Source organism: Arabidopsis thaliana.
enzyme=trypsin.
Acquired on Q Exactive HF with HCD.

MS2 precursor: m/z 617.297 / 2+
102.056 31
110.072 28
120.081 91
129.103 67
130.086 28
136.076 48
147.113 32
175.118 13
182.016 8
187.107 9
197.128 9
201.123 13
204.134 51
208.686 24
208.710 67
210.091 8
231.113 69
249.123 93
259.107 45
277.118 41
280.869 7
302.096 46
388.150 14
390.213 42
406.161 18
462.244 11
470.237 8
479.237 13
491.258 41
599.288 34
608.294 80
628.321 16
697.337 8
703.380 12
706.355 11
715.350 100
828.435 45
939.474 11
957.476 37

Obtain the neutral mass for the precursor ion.
1232.579 Da, calculated as (m/z − 1.00728) × 2.

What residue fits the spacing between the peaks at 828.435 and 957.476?
They sit 129.041 apart, and that matches glutamate (E) (residue mass 129.043).

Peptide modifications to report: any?
None to report.

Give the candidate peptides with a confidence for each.
EFELSHTWGK
Certainty: firm

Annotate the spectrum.
715.350 [y6] | 249.123 [a2] | 120.081 [Imm-F] | 608.294 [p-H2O^2] | 129.103 [y1-H2O] | 204.134 [y2] | 828.435 [y7] | 259.107 [b2-H2O] | 390.213 [y3] | 491.258 [y4] | 277.118 [b2] | 957.476 [y8] | 147.113 [y1] | 102.056 [a1] | 130.086 [y1-NH3] | 110.072 [Imm-H] | 406.161 [b3] | 628.321 [y5] | 388.150 [b3-H2O] | 479.237 [y8^2] | 201.123 [internal LS] | 939.474 [y8-H2O] | 187.107 [y2-NH3] | 697.337 [y6-H2O] | 470.237 [y8-H2O^2]

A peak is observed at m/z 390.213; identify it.
m/z 390.213 represents y3, namely the last 3 residues (WGK), charge 1+.

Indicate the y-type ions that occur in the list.
y1, y2, y3, y4, y5, y6, y7 and y8.

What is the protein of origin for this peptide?
Histone deacetylase HDT1 (HDT1, Q9FVE6), residues 75 to 84 (other genes whose proteins hold it: 4).